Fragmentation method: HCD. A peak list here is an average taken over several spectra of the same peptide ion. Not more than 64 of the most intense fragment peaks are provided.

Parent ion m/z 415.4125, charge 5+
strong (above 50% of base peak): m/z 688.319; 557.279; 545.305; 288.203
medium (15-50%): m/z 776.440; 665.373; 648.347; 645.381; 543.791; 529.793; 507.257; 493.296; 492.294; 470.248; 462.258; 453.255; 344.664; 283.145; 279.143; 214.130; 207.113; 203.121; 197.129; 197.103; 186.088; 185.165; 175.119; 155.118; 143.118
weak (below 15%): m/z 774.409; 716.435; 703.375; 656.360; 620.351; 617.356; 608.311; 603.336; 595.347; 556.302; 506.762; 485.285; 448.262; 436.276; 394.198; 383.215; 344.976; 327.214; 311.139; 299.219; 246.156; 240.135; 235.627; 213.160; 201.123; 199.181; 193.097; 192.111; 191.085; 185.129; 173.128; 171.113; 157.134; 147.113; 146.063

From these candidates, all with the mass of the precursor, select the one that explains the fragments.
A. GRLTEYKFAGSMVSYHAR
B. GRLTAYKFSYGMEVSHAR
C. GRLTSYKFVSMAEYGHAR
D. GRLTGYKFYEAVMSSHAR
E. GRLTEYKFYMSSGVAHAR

It is D, GRLTGYKFYEAVMSSHAR. Ion types: b and y; matched: 6 for A, 9 for B, 6 for C, 19 for D and 6 for E.

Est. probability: 0.99
Annotated peaks:
| m/z | ion |
|---|---|
| 143.118 | int. AV-CO |
| 171.113 | int. AV |
| 175.119 | y1 |
| 192.111 | y3²⁺ |
| 197.103 | b2-NH3 |
| 214.130 | b2 |
| 235.627 | y4²⁺ |
| 246.156 | y2 |
| 279.143 | y5²⁺ |
| 283.145 | int. FY-CO |
| 299.219 | a3 |
| 311.139 | int. FY |
| 327.214 | b3 |
| 344.664 | y6²⁺ |
| 383.215 | y3 |
| 394.198 | y7²⁺ |
| 453.255 | b8-H2O²⁺ |
| 462.258 | b8²⁺ |
| 470.248 | y4 |
| 485.285 | b5 |
| 543.791 | b9²⁺ |
| 557.279 | y5 |
| 608.311 | b10²⁺ |
| 620.351 | a6 |
| 648.347 | b6 |
| 688.319 | y6 |
| 776.440 | b7 |